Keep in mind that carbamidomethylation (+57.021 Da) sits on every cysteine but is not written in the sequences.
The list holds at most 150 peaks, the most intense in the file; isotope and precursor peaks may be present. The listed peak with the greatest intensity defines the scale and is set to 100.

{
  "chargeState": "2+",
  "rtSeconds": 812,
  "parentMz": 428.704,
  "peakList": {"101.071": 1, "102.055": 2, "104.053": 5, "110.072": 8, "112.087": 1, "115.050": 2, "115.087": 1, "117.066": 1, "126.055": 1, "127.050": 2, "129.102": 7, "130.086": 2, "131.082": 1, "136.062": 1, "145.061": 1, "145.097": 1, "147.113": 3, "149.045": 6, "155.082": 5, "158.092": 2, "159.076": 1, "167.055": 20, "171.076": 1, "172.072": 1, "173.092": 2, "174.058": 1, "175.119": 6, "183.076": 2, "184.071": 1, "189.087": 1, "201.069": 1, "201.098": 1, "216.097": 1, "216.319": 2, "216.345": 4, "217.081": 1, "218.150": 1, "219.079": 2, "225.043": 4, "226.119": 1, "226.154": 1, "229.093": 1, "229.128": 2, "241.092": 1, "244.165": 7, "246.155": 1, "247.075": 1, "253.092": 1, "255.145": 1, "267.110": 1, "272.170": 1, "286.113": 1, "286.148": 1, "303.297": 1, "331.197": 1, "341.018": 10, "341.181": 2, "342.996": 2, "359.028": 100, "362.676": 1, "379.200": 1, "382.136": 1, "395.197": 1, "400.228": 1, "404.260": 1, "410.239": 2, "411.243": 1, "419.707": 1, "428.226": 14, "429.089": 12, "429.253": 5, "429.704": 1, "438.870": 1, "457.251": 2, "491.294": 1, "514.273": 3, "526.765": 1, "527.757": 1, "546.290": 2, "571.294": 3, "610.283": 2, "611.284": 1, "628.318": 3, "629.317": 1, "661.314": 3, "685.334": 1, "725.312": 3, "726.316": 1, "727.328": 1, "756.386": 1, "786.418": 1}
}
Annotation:
- 112.087: imm. R-NH3
- 115.050: b2
- 158.092: y1-NH3
- 172.072: b3
- 175.119: y1
- 201.098: a4
- 229.093: b4
- 255.145: y2-NH3
- 272.170: y2
- 286.113: b5
- 286.148: y7++
- 400.228: y4
- 457.251: y5
- 514.273: y6
- 571.294: y7
- 628.318: y8
- 629.317: y8 M+1
- 685.334: y9
Matches:
1. GGGGGGGGGAPR 90%
Mods: none
Formula: C32H53N15O13
Calculated mass: 855.3947 Da
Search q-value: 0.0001
Protein: Serine/arginine-rich splicing factor 1 (SRSF1, Q07955)
Residues: 98-109
Protein's organism: Homo sapiens
Measured neutral mass: 855.393 Da

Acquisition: Origin (species): Homo sapiens. Sample details: material: brain tissue; clinical group: idiopathic Parkinson's disease. Digestion of the proteins employed trypsin. Fragmentation by HCD; spectra measured on Q Exactive HF.